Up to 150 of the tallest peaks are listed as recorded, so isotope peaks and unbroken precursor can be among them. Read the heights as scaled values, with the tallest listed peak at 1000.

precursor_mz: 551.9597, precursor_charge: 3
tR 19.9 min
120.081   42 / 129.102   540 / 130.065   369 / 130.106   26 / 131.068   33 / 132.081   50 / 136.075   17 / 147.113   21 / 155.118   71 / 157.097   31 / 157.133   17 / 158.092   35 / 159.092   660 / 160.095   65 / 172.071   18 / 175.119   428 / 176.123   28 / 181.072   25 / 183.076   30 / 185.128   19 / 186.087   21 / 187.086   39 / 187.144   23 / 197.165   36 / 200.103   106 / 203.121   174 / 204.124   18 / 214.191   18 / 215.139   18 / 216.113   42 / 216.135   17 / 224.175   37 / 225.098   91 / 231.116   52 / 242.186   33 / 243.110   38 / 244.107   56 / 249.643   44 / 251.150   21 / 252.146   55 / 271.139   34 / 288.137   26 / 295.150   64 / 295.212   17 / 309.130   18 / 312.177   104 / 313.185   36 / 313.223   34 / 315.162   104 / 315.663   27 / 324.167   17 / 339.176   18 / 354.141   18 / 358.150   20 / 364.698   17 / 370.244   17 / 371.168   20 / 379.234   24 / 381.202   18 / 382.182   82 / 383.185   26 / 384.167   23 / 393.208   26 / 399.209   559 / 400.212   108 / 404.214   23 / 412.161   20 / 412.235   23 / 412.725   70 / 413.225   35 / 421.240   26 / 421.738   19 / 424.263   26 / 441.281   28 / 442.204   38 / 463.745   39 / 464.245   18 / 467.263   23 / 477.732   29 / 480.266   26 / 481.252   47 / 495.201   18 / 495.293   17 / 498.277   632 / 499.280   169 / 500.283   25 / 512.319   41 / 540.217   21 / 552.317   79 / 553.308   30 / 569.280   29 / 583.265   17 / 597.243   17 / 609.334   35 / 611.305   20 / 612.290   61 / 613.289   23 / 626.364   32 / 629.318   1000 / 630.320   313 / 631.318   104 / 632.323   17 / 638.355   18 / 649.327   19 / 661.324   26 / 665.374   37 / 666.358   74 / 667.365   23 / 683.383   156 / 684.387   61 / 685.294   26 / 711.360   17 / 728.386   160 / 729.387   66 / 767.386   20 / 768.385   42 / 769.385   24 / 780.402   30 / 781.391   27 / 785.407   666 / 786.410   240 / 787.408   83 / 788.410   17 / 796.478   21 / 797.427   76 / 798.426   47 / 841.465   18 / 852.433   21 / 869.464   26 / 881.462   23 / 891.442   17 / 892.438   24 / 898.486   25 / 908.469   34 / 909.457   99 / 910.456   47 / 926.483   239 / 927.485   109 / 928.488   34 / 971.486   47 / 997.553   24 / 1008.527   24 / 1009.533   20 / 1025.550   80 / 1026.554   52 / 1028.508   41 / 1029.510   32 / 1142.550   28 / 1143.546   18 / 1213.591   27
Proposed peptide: KLAQANGWGVMVSHR (secure, 99%)
Modifications: none; Chemical formula: C72H116N24O19S; Theoretical neutral mass: 1652.8569 Da; Precursor mass error: +0.2 ppm
Ion assignments: [(175.119, "y1"), (312.177, "y2"), (399.209, "y3"), (498.277, "y4"), (249.643, "y4^2"), (629.318, "y5"), (315.162, "y5^2"), (728.386, "y6"), (364.698, "y6^2"), (785.407, "y7"), (393.208, "y7^2"), (971.486, "y8"), (1028.508, "y9"), (1142.550, "y10"), (1213.591, "y11"), (242.186, "b2"), (313.223, "b3"), (441.281, "b4"), (512.319, "b5"), (626.364, "b6"), (683.383, "b7"), (869.464, "b8"), (926.483, "b9"), (463.745, "b9^2"), (1025.550, "b10"), (158.092, "y1-NH3"), (295.150, "y2-NH3"), (381.202, "y3-H2O"), (382.182, "y3-NH3"), (480.266, "y4-H2O"), (481.252, "y4-NH3"), (611.305, "y5-H2O"), (612.290, "y5-NH3"), (711.360, "y6-NH3"), (768.385, "y7-NH3"), (477.732, "y8-NH3^2"), (224.175, "b2-H2O"), (295.212, "b3-H2O"), (495.293, "b5-NH3"), (609.334, "b6-NH3"), (665.374, "b7-H2O"), (666.358, "b7-NH3"), (852.433, "b8-NH3"), (908.469, "b9-H2O"), (909.457, "b9-NH3"), (1008.527, "b10-NH3"), (214.191, "a2"), (841.465, "a8"), (898.486, "a9"), (997.553, "a10"), (129.102, "internal-GV-CO"), (157.097, "internal-GV"), (157.133, "internal-LA-CO"), (172.071, "internal-NG"), (185.128, "internal-LA"), (186.087, "internal-AN"), (200.103, "internal-AQ"), (203.121, "internal-VM-CO"), (216.113, "internal-GW-CO"), (225.098, "internal-SH"), (231.116, "internal-VM"), (243.110, "internal-ANG"), (244.107, "internal-GW"), (271.139, "internal-AQA"), (288.137, "internal-GVM"), (313.185, "internal-LAQ"), (324.167, "internal-VSH"), (358.150, "internal-NGW"), (371.168, "internal-QANG"), (159.092, "imm W"), (130.106, "internal-GV-CO 13C"), (160.095, "imm W 13C"), (176.123, "y1 13C"), (204.124, "internal-VM-CO 13C"), (315.663, "y5^2 13C"), (383.185, "y3-NH3 13C"), (400.212, "y3 13C"), (464.245, "b9^2 13C"), (499.280, "y4 13C"), (500.283, "y4 13C2"), (613.289, "y5-NH3 13C"), (630.320, "y5 13C"), (631.318, "y5 13C2"), (632.323, "y5 13C3"), (667.365, "b7-NH3 13C"), (684.387, "b7 13C"), (729.387, "y6 13C"), (769.385, "y7-NH3 13C"), (786.410, "y7 13C"), (787.408, "y7 13C2"), (788.410, "y7 13C3"), (910.456, "b9-NH3 13C"), (927.485, "b9 13C"), (928.488, "b9 13C2"), (1009.533, "b10-NH3 13C"), (1026.554, "b10 13C"), (1029.510, "y9 13C"), (1143.546, "y10 13C")]

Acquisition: This one is from Homo sapiens. Method used for fragmentation: HCD.